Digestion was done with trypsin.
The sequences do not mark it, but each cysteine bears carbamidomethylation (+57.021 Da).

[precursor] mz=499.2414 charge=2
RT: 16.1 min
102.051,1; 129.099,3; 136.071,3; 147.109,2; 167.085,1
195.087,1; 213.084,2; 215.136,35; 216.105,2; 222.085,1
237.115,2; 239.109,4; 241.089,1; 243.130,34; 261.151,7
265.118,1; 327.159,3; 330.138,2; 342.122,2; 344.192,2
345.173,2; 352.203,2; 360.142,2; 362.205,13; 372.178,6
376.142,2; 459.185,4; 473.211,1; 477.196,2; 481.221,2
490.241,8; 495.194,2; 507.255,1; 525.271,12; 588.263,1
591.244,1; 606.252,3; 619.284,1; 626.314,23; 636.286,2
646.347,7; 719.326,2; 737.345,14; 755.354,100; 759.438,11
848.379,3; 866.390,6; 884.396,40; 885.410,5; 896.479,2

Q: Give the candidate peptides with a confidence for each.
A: {"LEETYTNK": "99%"}

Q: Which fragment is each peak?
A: 755.354 = y6, 884.396 = y7, 215.136 = a2, 243.130 = b2, 626.314 = y5, 737.345 = b6, 362.205 = y3, 525.271 = y4, 490.241 = precursor-H2O(2+), 261.151 = y2, 866.390 = y7-H2O, 372.178 = b3, 885.410 = y7 M+1, 129.099 = y1-H2O, 345.173 = y3-NH3, 636.286 = b5, 360.142 = EET internal, 719.326 = b6-H2O, 147.109 = y1, 344.192 = a3, 265.118 = TY internal, 473.211 = b4, 507.255 = y4-H2O

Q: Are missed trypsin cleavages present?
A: No missed sites.

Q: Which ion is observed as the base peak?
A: m/z 755.354 = y6; the last 6 residues (ETYTNK), charge 1+.

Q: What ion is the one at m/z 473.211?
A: m/z 473.211 represents b4, namely the first 4 residues (LEET), charge 1+.